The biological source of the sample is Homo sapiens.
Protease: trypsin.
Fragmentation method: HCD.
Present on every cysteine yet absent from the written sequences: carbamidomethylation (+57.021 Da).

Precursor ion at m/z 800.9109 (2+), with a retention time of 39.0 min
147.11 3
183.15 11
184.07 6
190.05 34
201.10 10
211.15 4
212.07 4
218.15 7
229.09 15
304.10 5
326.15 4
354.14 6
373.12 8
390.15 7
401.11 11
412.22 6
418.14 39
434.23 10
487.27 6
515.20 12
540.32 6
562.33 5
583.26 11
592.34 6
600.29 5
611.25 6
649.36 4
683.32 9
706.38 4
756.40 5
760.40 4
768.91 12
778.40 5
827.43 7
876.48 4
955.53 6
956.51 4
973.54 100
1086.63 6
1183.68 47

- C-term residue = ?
  Lysine, K.

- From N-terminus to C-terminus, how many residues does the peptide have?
  Length: 14 residues.

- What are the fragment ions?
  [(147.11, "y1"), (183.15, "int PI-CO"), (190.05, "b1"), (201.10, "int NN-CO"), (211.15, "int PI"), (218.15, "y2"), (229.09, "int NN"), (304.10, "b2"), (326.15, "int NNP"), (354.14, "b3-CH4SO"), (390.15, "a3"), (401.11, "b3-NH3"), (412.22, "int IPSN"), (418.14, "b3"), (434.23, "y4"), (487.27, "y9(2+)"), (515.20, "b4"), (540.32, "int PSNLK"), (562.33, "y5"), (592.34, "y11(2+)"), (649.36, "y12(2+)"), (706.38, "y13(2+)"), (768.91, "parent-CH4SO(2+)"), (876.48, "y8"), (955.53, "y9-H2O"), (956.51, "y9-NH3"), (973.54, "y9"), (1086.63, "y10"), (1183.68, "y11")]

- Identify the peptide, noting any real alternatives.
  {"[Acetyl]-M[Oxidation]NNPIPSNLKSEAK": "firm, 99%"}

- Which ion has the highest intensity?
  m/z 973.54: y9, the last 9 residues (PSNLKSEAK), charge 1+.

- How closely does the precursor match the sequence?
  The error is +9.1 ppm relative to the theoretical m/z of 800.9036.

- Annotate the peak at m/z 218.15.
  The peak at m/z 218.15 is y2: the last 2 residues (AK), charge 1+.